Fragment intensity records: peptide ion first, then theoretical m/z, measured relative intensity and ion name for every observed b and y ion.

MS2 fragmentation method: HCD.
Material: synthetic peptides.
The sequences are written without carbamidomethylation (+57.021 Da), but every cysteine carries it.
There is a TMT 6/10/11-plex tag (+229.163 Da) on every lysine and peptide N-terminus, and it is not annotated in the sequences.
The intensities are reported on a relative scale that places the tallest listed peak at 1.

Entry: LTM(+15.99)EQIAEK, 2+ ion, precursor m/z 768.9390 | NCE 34
343.25 : 1.000 "b1"
376.28 : 0.980 "y1"
444.30 : 0.460 "b2"
505.32 : 0.440 "y2"
576.36 : 0.840 "y3"
591.34 : 0.080 "b3"
689.44 : 0.350 "y4"
720.38 : 0.140 "b4"
817.50 : 0.240 "y5"
848.44 : 0.140 "b5"
946.54 : 0.160 "y6"
961.52 : 0.080 "b6"
1032.56 : 0.060 "b7"
1093.58 : 0.040 "y7"
1161.60 : 0.070 "b8"
1194.62 : 0.080 "y8"

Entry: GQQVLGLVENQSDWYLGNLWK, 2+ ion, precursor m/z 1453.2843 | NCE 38
287.19 : 0.130 "b1"
376.28 : 0.740 "y1"
415.25 : 0.330 "b2"
543.31 : 0.950 "b3"
562.36 : 0.660 "y2"
642.38 : 1.000 "b4"
675.44 : 0.340 "y3"
755.46 : 0.740 "b5"
789.48 : 0.150 "y4"
812.48 : 0.710 "b6"
846.50 : 0.560 "y5"
925.57 : 0.620 "b7"
959.59 : 0.340 "y6"
1024.64 : 0.330 "b8"
1122.65 : 0.180 "y7"
1153.68 : 0.190 "b9"
1267.72 : 0.060 "b10"
1308.73 : 0.180 "y8"
1395.78 : 0.050 "b11"
1510.79 : 0.050 "y10"
1597.84 : 0.090 "b13"

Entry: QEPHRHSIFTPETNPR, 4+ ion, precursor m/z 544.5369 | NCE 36
120.08 : 0.290 "imm(F)"
175.12 : 0.110 "y1"
272.17 : 0.230 "y2"
308.66 : 0.010 "y5^2+"
338.85 : 0.030 "b6^3+"
357.18 : 0.500 "y6^2+"
358.23 : 0.040 "b1"
367.86 : 0.230 "b7^3+"
386.21 : 0.090 "y3"
405.56 : 0.120 "b8^3+"
407.71 : 0.040 "y7^2+"
439.25 : 0.080 "b5^2+"
454.58 : 0.050 "b9^3+"
487.26 : 0.730 "y4"
488.26 : 0.180 "b10^3+"
507.78 : 0.090 "b6^2+"
551.29 : 0.640 "b7^2+"
584.32 : 0.020 "b3"
607.83 : 0.560 "b8^2+"
616.30 : 0.370 "y5"
681.37 : 0.370 "b9^2+"
713.36 : 1.000 "y6"
721.38 : 0.020 "b4"
731.89 : 0.070 "b10^2+"
814.41 : 0.080 "y7"
961.47 : 0.040 "y8"

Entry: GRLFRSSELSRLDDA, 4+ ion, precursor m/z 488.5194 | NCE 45
205.08 : 0.261 "y2"
222.15 : 0.631 "b2^2+"
278.69 : 0.092 "b3^2+"
287.19 : 0.708 "b1"
316.20 : 0.062 "b6^3+"
345.21 : 0.138 "b7^3+"
352.23 : 0.292 "b4^2+"
388.22 : 1.000 "b8^3+"
425.92 : 0.200 "b9^3+"
430.28 : 0.154 "b5^2+"
443.29 : 0.062 "b2"
454.93 : 0.446 "b10^3+"
473.79 : 0.077 "b6^2+"
506.96 : 0.077 "b11^3+"
517.31 : 0.169 "b7^2+"
581.83 : 0.492 "b8^2+"
589.29 : 0.138 "y5"
638.37 : 0.154 "b9^2+"
676.33 : 0.539 "y6"
681.89 : 0.554 "b10^2+"
703.45 : 0.092 "b4"
789.41 : 0.277 "y7"
918.45 : 0.092 "y8"
1005.48 : 0.092 "y9"
1092.52 : 0.077 "y10"

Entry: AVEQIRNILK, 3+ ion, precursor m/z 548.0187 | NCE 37
301.21 : 0.180 "b1"
376.28 : 0.800 "y1"
400.28 : 0.200 "b2"
436.80 : 0.060 "y5^2+"
463.78 : 0.350 "b6^2+"
489.36 : 1.000 "y2"
493.34 : 0.080 "y6^2+"
520.81 : 0.190 "b7^2+"
529.32 : 0.410 "b3"
557.37 : 0.420 "y7^2+"
577.35 : 0.180 "b8^2+"
602.44 : 0.230 "y3"
621.89 : 0.110 "y8^2+"
633.89 : 0.140 "b9^2+"
657.38 : 0.490 "b4"
671.42 : 0.210 "y9^2+"
716.49 : 0.370 "y4"
770.46 : 0.130 "b5"

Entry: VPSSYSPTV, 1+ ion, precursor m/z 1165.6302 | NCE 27
316.19 : 0.130 "y3"
329.24 : 0.630 "b1"
403.22 : 0.080 "y4"
426.29 : 0.030 "b2"
513.32 : 0.080 "b3"
566.28 : 0.010 "y5"
600.36 : 0.160 "b4"
653.31 : 0.010 "y6"
763.42 : 0.370 "b5"
837.40 : 1.000 "y8"
850.45 : 0.800 "b6"
947.50 : 0.010 "b7"
1048.55 : 0.110 "b8"

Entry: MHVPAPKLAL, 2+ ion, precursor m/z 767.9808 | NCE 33
361.21 : 0.230 "b1"
498.27 : 0.560 "b2"
587.88 : 0.030 "y9^2+"
597.34 : 0.770 "b3"
610.37 : 0.120 "b7^2+"
666.91 : 0.150 "b8^2+"
694.39 : 0.020 "b4"
702.43 : 0.190 "b9^2+"
765.43 : 0.080 "b5"
770.53 : 0.300 "y5"
841.57 : 0.040 "y6"
938.62 : 1.000 "y7"
1037.69 : 0.120 "y8"
1174.75 : 0.100 "y9"

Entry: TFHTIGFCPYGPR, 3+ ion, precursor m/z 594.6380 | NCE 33
165.10 : 0.020 "y3^2+"
175.12 : 0.020 "y1"
272.17 : 0.020 "y2"
295.16 : 0.070 "y5^2+"
308.18 : 0.560 "b3^2+"
329.19 : 0.070 "y3"
331.22 : 0.070 "b1"
358.70 : 0.720 "b4^2+"
375.17 : 0.040 "y6^2+"
415.24 : 0.070 "b5^2+"
443.75 : 0.290 "b6^2+"
478.29 : 0.440 "b2"
492.26 : 0.080 "y4"
517.29 : 0.050 "b7^2+"
589.31 : 0.720 "y5"
597.30 : 0.040 "b8^2+"
615.35 : 0.240 "b3"
716.39 : 0.120 "b4"
749.34 : 0.270 "y6"
829.48 : 0.030 "b5"
886.50 : 0.020 "b6"
896.41 : 0.200 "y7"
953.43 : 1.000 "y8"
1033.57 : 0.030 "b7"
1066.51 : 0.240 "y9"
1167.56 : 0.080 "y10"

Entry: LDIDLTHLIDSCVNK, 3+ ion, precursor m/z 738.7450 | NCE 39
343.25 : 0.070 "b1"
376.28 : 0.300 "y1"
458.28 : 0.240 "b2"
490.32 : 0.560 "y2"
519.30 : 0.920 "b7^2+"
571.37 : 0.100 "b3"
575.84 : 0.350 "b8^2+"
589.39 : 0.290 "y3"
632.38 : 0.080 "b9^2+"
657.86 : 0.050 "y9^2+"
686.39 : 0.730 "b4"
689.89 : 0.180 "b10^2+"
733.41 : 0.040 "b11^2+"
749.42 : 0.200 "y4"
799.48 : 0.400 "b5"
813.42 : 0.010 "b12^2+"
836.45 : 0.420 "y5"
900.52 : 1.000 "b6"
951.48 : 0.530 "y6"
1037.58 : 0.060 "b7"
1064.56 : 0.420 "y7"
1150.67 : 0.020 "b8"
1177.64 : 0.140 "y8"
1314.70 : 0.020 "y9"

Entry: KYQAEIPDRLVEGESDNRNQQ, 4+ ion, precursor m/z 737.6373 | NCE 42
147.08 : 0.150 "y1"
275.14 : 0.020 "y2"
294.22 : 0.160 "b1^2+"
375.75 : 0.100 "b2^2+"
389.18 : 0.020 "y3"
439.78 : 0.330 "b3^2+"
475.30 : 0.200 "b4^2+"
520.64 : 0.070 "b9^3+"
539.82 : 1.000 "b5^2+"
545.28 : 0.040 "y4"
558.33 : 0.010 "b10^3+"
587.43 : 0.110 "b1"
591.35 : 0.020 "b11^3+"
596.36 : 0.430 "b6^2+"
634.37 : 0.040 "b12^3+"
653.38 : 0.040 "b13^3+"
659.32 : 0.570 "y5"
696.39 : 0.050 "b14^3+"
702.40 : 0.100 "b8^2+"
725.40 : 0.020 "b15^3+"
763.74 : 0.100 "b16^3+"
772.87 : 0.110 "y13^2+"
774.35 : 0.020 "y6"
801.76 : 0.030 "b17^3+"
861.38 : 0.090 "y7"
878.91 : 0.040 "y15^2+"
935.46 : 0.050 "y16^2+"
949.59 : 0.020 "b4"
990.42 : 0.020 "y8"
1047.44 : 0.130 "y9"
1078.63 : 0.100 "b5"
1099.53 : 0.020 "y19^2+"
1176.49 : 0.080 "y10"
1181.06 : 0.020 "y20^2+"
1191.71 : 0.050 "b6"
1275.56 : 0.030 "y11"
1388.64 : 0.020 "y12"